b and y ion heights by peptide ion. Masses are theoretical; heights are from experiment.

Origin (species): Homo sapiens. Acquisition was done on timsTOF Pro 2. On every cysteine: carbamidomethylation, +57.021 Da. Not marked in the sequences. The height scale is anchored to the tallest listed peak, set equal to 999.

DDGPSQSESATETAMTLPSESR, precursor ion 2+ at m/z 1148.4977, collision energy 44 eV
BEGIN PEAKS
262.1510 ... 85 (y2)
385.1354 ... 234 (b4)
472.1674 ... 45 (b5)
478.2256 ... 82 (y4)
575.2784 ... 999 (y5)
600.2260 ... 108 (b6)
687.2580 ... 156 (b7)
688.3624 ... 100 (y6)
789.4101 ... 85 (y7)
816.3006 ... 52 (b8)
903.3326 ... 41 (b9)
920.4506 ... 160 (y8)
974.3698 ... 74 (b10)
991.4877 ... 167 (y9)
1075.4175 ... 37 (b11)
1092.5354 ... 230 (y10)
1204.4601 ... 85 (b12)
1322.6256 ... 45 (y12)
1507.5853 ... 93 (b15)
END PEAKS

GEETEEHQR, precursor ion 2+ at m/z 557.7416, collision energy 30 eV
BEGIN PEAKS
303.1775 ... 934 (y2)
440.2365 ... 999 (y3)
546.2042 ... 478 (b5)
569.2791 ... 239 (y4)
675.2468 ... 717 (b6)
698.3217 ... 825 (y5)
799.3693 ... 217 (y6)
812.3057 ... 977 (b7)
928.4119 ... 217 (y7)
END PEAKS

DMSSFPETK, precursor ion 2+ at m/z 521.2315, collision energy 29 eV
BEGIN PEAKS
247.0747 ... 491 (b2)
248.1605 ... 218 (y2)
334.1067 ... 164 (b3)
421.1388 ... 229 (b4)
474.2558 ... 999 (y4)
621.3243 ... 284 (y5)
708.3563 ... 322 (y6)
795.3883 ... 704 (y7)
END PEAKS

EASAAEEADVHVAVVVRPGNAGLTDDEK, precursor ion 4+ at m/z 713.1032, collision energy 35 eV
BEGIN PEAKS
276.1554 ... 389 (y2)
288.1190 ... 601 (b3)
359.1561 ... 416 (b4)
391.1823 ... 268 (y3)
506.2093 ... 611 (y4)
558.7620 ... 389 (y11^2+)
559.2358 ... 314 (b6)
607.2570 ... 92 (y5)
636.8126 ... 537 (y12^2+)
686.3468 ... 481 (y13^2+)
720.3410 ... 111 (y6)
735.8810 ... 999 (y14^2+)
785.4152 ... 398 (y15^2+)
820.9338 ... 426 (y16^2+)
870.4680 ... 416 (y17^2+)
915.9709 ... 389 (b18^2+)
938.9974 ... 647 (y18^2+)
944.4816 ... 370 (b19^2+)
988.5316 ... 111 (y19^2+)
1046.0450 ... 398 (y20^2+)
1065.5323 ... 426 (b22^2+)
1081.5636 ... 231 (y21^2+)
1146.0850 ... 222 (y22^2+)
END PEAKS

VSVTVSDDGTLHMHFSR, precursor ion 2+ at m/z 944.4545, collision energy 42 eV
BEGIN PEAKS
387.2238 ... 159 (b4)
409.2194 ... 348 (y3)
486.2922 ... 999 (b5)
546.2783 ... 304 (y4)
573.3243 ... 608 (b6)
677.3188 ... 333 (y5)
803.3781 ... 811 (b8)
814.3777 ... 680 (y6)
927.4618 ... 159 (y7)
1074.5314 ... 145 (b11)
1211.5902 ... 348 (b12)
END PEAKS

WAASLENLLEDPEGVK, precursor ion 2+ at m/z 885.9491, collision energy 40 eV
BEGIN PEAKS
246.1812 ... 175 (y2)
258.1237 ... 201 (b2)
303.2027 ... 156 (y3)
329.1608 ... 460 (b3)
416.1928 ... 162 (b4)
432.2453 ... 156 (y4)
529.2769 ... 383 (b5)
529.2980 ... 999 (y5)
644.3250 ... 389 (y6)
658.3195 ... 474 (b6)
772.3624 ... 383 (b7)
773.3676 ... 84 (y7)
885.4465 ... 324 (b8)
886.4517 ... 435 (y8)
999.5357 ... 162 (y9)
1113.5786 ... 143 (y10)
1127.5731 ... 201 (b10)
1242.6001 ... 188 (b11)
1242.6212 ... 240 (y11)
1355.7053 ... 156 (y12)
END PEAKS

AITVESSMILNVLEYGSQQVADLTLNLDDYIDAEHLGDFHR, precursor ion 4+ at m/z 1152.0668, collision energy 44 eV
BEGIN PEAKS
286.1761 ... 844 (b3)
312.1779 ... 396 (y2)
514.2872 ... 999 (b5)
688.3512 ... 190 (b7)
819.3917 ... 224 (b8)
851.8764 ... 775 (y14^2+)
881.4377 ... 379 (y7)
1021.9819 ... 482 (y17^2+)
1045.5598 ... 190 (b10)
1186.5613 ... 964 (y20^2+)
1472.6917 ... 362 (y12)
END PEAKS

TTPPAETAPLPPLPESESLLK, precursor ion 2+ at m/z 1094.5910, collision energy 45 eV
BEGIN PEAKS
468.2453 ... 200 (b5)
597.2878 ... 879 (b6)
676.3876 ... 779 (y6)
698.3356 ... 999 (b7)
769.3727 ... 839 (b8)
979.5095 ... 699 (b10)
1209.6725 ... 200 (y11)
END PEAKS

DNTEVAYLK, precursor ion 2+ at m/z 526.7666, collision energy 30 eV
BEGIN PEAKS
230.0771 ... 999 (b2)
260.1969 ... 725 (y2)
331.1248 ... 780 (b3)
423.2602 ... 164 (y3)
460.1674 ... 164 (b4)
494.2973 ... 876 (y4)
559.2358 ... 150 (b5)
593.3657 ... 890 (y5)
722.4083 ... 999 (y6)
823.4560 ... 329 (y7)
END PEAKS

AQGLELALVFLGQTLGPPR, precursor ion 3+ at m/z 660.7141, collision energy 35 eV
BEGIN PEAKS
369.2245 ... 660 (y3)
370.2085 ... 410 (b4)
413.2325 ... 999 (y8^2+)
426.2459 ... 839 (y4)
539.3300 ... 714 (y5)
683.3723 ... 874 (b7)
768.4363 ... 589 (y7)
796.4564 ... 232 (b8)
825.4577 ... 482 (y8)
895.5247 ... 589 (b9)
1085.6102 ... 196 (y10)
END PEAKS

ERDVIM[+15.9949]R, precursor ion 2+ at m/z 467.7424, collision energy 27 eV
BEGIN PEAKS
286.1510 ... 477 (b2)
322.1544 ... 910 (y2)
401.1779 ... 716 (b3)
435.2384 ... 805 (y3)
500.2463 ... 626 (b4)
534.3068 ... 671 (y4)
613.3304 ... 999 (b5)
649.3338 ... 879 (y5)
760.3658 ... 626 (b6)
END PEAKS

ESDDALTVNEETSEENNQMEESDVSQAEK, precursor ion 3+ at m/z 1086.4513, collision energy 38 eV
BEGIN PEAKS
276.1554 ... 371 (y2)
347.1925 ... 773 (y3)
447.1358 ... 596 (b4)
475.2511 ... 209 (y4)
518.1729 ... 354 (b5)
562.2831 ... 644 (y5)
631.2570 ... 531 (b6)
661.3515 ... 161 (y6)
690.8010 ... 999 (y12^2+)
732.3046 ... 161 (b7)
804.8439 ... 354 (y14^2+)
831.3730 ... 161 (b8)
863.4105 ... 322 (y8)
869.3652 ... 387 (y15^2+)
933.8865 ... 177 (y16^2+)
945.4160 ... 161 (b9)
977.4025 ... 934 (y17^2+)
1027.9264 ... 822 (y18^2+)
1074.4586 ... 515 (b10)
1092.4476 ... 354 (y19^2+)
1203.5012 ... 177 (b11)
1213.9905 ... 500 (y21^2+)
END PEAKS